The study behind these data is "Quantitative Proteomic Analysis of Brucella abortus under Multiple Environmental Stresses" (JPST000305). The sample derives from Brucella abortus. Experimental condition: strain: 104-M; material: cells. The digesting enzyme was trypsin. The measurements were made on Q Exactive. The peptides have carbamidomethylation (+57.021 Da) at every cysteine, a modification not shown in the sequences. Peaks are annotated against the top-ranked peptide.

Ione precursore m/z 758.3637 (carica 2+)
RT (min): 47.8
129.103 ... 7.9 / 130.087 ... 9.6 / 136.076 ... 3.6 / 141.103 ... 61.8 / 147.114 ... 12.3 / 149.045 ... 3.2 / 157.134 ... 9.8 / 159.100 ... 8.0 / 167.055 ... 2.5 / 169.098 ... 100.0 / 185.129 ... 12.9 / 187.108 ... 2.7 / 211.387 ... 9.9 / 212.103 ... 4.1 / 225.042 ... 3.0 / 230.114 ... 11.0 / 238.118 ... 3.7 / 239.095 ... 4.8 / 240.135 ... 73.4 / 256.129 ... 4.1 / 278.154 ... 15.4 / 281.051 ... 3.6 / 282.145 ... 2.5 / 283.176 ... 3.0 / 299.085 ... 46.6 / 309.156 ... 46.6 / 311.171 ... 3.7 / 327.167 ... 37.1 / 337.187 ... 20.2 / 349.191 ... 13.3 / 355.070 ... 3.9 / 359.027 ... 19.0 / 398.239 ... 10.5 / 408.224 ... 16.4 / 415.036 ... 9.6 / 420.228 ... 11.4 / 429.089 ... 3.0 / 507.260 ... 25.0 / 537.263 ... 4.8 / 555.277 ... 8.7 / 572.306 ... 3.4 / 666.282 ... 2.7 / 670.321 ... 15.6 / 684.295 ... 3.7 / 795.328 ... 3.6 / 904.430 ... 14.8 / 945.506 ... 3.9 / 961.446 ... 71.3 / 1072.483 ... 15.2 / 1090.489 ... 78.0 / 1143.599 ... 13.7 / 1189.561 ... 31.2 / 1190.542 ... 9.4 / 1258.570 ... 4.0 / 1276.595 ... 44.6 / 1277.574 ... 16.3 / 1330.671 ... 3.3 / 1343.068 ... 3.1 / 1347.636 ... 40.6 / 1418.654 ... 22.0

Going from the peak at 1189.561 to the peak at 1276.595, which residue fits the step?
The separation is 87.034, consistent with serine (S) at residue mass 87.032.

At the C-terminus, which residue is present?
K, lysine.

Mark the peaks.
{"147.114": "y1 +K", "278.154": "y2 +M", "349.191": "y3 +A", "420.228": "y4 +A", "507.260": "y5 +S", "670.321": "y6 +Y", "904.430": "y8 +FS", "961.446": "y9 +G", "1090.489": "y10 +E", "1189.561": "y11 +V", "1276.595": "y12 +S", "1347.636": "y13 +A", "1418.654": "y14 +A", "169.098": "b2 +PA", "240.135": "b3 +A", "327.167": "b4 +S", "555.277": "b6 +VE", "129.103": "y1-H2O", "130.087": "y1-NH3", "1072.483": "y10-H2O", "1258.570": "y12-H2O", "309.156": "b4-H2O", "408.224": "b5-H2O", "537.263": "b6-H2O", "141.103": "a2", "187.108": "SV internal", "212.103": "AAS-H2O internal", "230.114": "AAS internal", "136.076": "immonium Y"}

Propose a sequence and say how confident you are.
1. PAASVEGFSYSAAMK | 99%

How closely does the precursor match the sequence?
The error is +3.5 ppm, given a calculated m/z of 758.3610.

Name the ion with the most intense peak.
The peak at m/z 169.098 comes from b2, that is, the first 2 residues (PA), charge 1+.